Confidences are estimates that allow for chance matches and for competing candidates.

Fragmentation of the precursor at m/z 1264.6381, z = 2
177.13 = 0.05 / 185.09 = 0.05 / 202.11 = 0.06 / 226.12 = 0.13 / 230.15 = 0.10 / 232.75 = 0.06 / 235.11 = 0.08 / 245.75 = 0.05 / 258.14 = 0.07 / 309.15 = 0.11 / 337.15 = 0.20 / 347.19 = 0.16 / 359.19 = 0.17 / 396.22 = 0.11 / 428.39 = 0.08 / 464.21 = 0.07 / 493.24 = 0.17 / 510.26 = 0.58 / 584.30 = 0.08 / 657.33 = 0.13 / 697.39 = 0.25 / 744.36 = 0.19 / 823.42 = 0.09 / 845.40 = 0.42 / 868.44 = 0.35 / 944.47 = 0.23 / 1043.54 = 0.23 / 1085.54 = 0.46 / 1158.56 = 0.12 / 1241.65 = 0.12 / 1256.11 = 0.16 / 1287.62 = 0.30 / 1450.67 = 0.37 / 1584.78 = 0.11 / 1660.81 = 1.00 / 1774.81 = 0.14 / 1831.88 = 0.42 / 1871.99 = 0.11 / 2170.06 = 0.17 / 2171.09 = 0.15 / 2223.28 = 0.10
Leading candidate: TKEPGALGNPLYEDVVTSFYAEK (very high, 99%)
Chemical formula: C115H174N26O38
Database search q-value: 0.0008
Source protein: Pyruvate:ferredoxin oxidoreductase (nifJ, E6MEU9)
Protein positions: 335-357
Interpreted peaks: 226.12 [int PGA], 230.15 [b2], 235.11 [int SF], 258.14 [y2-H2O], 347.19 [y3], 359.19 [b3], 396.22 [int PGALG], 510.26 [y4], 584.30 [b6], 657.33 [y5], 697.39 [b7], 744.36 [y6], 845.40 [y7], 868.44 [b9], 944.47 [y8], 1043.54 [y9], 1085.54 [y20++], 1158.56 [y10], 1241.65 [b12], 1256.11 [prec-NH3++], 1287.62 [y11], 1450.67 [y12], 1584.78 [b15], 1660.81 [y14], 1831.88 [y16], 2170.06 [y20]

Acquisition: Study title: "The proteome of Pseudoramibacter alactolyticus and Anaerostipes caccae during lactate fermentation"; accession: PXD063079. Species listed for the study: Anaerostipes caccae and Pseudoramibacter alactolyticus. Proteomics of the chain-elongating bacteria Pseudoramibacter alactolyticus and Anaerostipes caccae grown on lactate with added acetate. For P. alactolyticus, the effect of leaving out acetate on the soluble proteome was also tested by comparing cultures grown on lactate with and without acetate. Proteolytic enzyme: trypsin. Spectra from Q Exactive, fragmentation method HCD.